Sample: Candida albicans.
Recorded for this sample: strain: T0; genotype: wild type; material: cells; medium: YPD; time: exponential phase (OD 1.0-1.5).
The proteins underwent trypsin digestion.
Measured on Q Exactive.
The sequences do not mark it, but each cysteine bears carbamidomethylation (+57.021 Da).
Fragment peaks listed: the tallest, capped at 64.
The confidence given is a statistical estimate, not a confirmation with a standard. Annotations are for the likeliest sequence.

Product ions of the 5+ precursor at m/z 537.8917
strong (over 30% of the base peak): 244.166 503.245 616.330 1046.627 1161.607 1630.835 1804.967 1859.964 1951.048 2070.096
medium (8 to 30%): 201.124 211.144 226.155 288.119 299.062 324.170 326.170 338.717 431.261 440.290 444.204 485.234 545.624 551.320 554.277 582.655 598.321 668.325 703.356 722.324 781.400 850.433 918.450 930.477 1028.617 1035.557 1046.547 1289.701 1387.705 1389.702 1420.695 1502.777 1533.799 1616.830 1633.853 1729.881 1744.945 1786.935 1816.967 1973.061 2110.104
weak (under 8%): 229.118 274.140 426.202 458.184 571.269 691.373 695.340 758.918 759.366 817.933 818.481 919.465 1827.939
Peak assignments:
201.124: internal-LD-CO
211.144: internal-LP
226.155: y2-H2O
229.118: internal-LD
244.166: y2
288.119: internal-SEA
326.170: internal-PLD
440.290: y4
458.184: internal-DLDN
485.234: b5-H2O
503.245: b5
551.320: y5-NH3
554.277: internal-PLDLD
598.321: b6-H2O
616.330: b6
668.325: internal-PLDLDN
722.324: internal-PMDHLQ
758.918: y13++
818.481: y7
930.477: y16++
1035.557: y18++
1046.547: y9-H2O
1161.607: y10
1289.701: y11
1744.945: y15
1859.964: y16
1973.061: y17
2070.096: y18
Likeliest peptide: SKSEALPLDLDNIKPMDHLQPVPK, 90%
Mods: none | Elemental formula: C119H197N31O37S | Theoretical neutral mass: 2684.4207 Da | Precursor mass error: +0.5 ppm | Bond coverage: 11 of 23 | Species: Candida albicans | Observed mass: 2684.422 Da | Residues whose order the peaks leave open: S1-A5, L10-D11, N12-I13, P15-D17, H18-Q20, P21-V22, P23-K24